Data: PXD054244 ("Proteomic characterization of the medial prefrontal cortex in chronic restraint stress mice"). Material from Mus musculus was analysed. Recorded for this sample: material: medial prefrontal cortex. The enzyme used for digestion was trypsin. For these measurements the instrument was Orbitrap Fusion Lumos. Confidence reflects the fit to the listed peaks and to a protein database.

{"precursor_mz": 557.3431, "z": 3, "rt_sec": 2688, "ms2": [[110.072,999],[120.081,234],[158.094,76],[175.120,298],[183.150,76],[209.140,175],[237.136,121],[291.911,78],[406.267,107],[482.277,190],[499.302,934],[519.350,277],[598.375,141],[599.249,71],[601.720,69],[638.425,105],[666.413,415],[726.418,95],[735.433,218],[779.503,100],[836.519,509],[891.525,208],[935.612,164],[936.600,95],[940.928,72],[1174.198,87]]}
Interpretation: [+304.2071]-TLFIGVHVPLGGR
Confidence: high
Modified residues: a TMTpro tag on the N-terminus
Formula: C72[13C]7H129N19[15N]2O18
Monoisotopic mass: 1669.0000 Da
Explained intensity: 89%
Bond coverage: 9 of 12
Organism: Mus musculus
Order taken from the database: P9-G12
Fragment assignments:
175.120  y_1 +R
499.302  y_5
598.375  y_6 +V
735.433  y_7 +H
891.525  y_9 +GV
406.267  b_1 +[+304.2071]-T
519.350  b_2 +L
666.413  b_3 +F
779.503  b_4 +I
836.519  b_5 +G
935.612  b_6 +V
158.094  y_1-NH3
482.277  y_5-NH3
638.425  a_3
209.140  VH-CO internal
237.136  VH internal
110.072  immonium H
120.081  immonium F